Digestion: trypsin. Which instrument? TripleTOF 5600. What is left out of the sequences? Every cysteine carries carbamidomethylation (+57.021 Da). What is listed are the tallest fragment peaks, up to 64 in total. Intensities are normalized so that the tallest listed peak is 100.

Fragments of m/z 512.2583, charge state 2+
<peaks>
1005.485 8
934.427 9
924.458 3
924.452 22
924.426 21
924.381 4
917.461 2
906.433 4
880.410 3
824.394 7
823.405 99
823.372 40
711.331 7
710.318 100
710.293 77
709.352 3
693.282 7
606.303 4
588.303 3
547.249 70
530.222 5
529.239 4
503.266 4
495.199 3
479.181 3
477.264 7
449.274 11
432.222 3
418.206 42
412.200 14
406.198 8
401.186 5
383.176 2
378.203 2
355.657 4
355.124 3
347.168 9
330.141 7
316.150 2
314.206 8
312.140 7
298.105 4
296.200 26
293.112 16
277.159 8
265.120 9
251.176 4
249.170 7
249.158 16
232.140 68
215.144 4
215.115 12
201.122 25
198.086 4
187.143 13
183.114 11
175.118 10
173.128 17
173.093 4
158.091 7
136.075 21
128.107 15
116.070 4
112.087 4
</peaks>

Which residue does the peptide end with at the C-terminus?
R = arginine.

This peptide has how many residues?
Its length is 9 residues.

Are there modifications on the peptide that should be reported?
No, nothing to report.

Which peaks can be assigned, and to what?
175.118 -> y_1+ | 232.140 -> y_2+ | 347.168 -> y_3+ | 418.206 -> y_4+ | 547.249 -> y_5+ | 710.318 -> y_6+ | 355.657 -> y_6++ | 823.405 -> y_7+ | 412.200 -> y_7++ | 924.452 -> y_8+ | 201.122 -> b_2+ | 314.206 -> b_3+ | 477.264 -> b_4+ | 606.303 -> b_5+ | 158.091 -> y_1-NH3+ | 215.115 -> y_2-NH3+ | 330.141 -> y_3-NH3+ | 529.239 -> y_5-H2O+ | 530.222 -> y_5-NH3+ | 265.120 -> y_5-H2O++ | 693.282 -> y_6-NH3+ | 906.433 -> y_8-H2O+ | 183.114 -> b_2-H2O+ | 296.200 -> b_3-H2O+ | 588.303 -> b_5-H2O+ | 173.128 -> a_2+ | 449.274 -> a_4+ | 293.112 -> internal YE | 378.203 -> internal TLY | 406.198 -> internal LYE | 112.087 -> imm. R-NH3 | 136.075 -> imm. Y

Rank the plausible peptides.
1) VTLYEADGR (0.99)

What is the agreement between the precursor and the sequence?
By calculation the m/z is 512.2589, which means an error of -1.2 ppm.

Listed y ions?
y1, y2, y3, y4, y5, y6, y7 and y8.

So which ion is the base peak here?
At m/z 710.318 the ion is y_6+, which denotes the last 6 residues (YEADGR), charge 1+.